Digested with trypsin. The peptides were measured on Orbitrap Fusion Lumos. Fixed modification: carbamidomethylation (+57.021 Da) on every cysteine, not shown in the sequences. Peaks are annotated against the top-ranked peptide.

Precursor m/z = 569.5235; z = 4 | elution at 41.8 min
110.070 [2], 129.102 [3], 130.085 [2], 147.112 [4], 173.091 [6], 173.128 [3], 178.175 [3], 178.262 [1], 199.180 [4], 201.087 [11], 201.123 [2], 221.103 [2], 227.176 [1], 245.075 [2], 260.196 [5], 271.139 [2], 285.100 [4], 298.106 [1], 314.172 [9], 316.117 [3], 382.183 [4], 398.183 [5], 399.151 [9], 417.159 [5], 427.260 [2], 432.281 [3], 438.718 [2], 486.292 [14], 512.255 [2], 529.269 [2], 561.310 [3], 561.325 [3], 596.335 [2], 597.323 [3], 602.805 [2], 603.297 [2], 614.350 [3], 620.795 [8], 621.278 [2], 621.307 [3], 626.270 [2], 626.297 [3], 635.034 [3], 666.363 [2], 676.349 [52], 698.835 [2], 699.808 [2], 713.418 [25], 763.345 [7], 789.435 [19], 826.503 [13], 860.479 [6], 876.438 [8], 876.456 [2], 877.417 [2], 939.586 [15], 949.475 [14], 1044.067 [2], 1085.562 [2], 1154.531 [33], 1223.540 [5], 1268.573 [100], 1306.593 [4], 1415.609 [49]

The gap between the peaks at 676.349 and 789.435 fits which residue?
They sit 113.086 apart, and that matches leucine or isoleucine (L/I) (residue mass 113.084).

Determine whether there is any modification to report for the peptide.
Yes - oxidation on M1 and oxidation on M11.

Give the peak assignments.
{"H immonium": 110.070, "y1-H2O": 129.102, "y1-NH3": 130.085, "y1": 147.112, "internal AT": 173.091, "internal LI-CO": 199.180, "internal EA": 201.087, "b2-CH4SO": 221.103, "internal LI": 227.176, "internal DE": 245.075, "y2": 260.196, "b2": 285.100, "b6 2+": 382.183, "b3": 398.183, "internal DEAT": 417.159, "y4": 432.281, "b7 2+": 438.718, "y5": 561.325, "b10-NH3 2+": 626.270, "b5": 626.297, "y6": 676.349, "y7": 789.435, "y8": 860.479, "b7": 876.438, "b9": 1154.531, "b10": 1268.573, "b11": 1415.609}

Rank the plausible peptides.
M(+15.99)HLIDHIYDNM(+15.99)AIDEATIK
Certainty: 0.99

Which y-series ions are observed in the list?
y1, y2, y4, y5, y6, y7 and y8.

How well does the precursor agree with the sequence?
-0.5 ppm, based on a calculated m/z of 569.5238.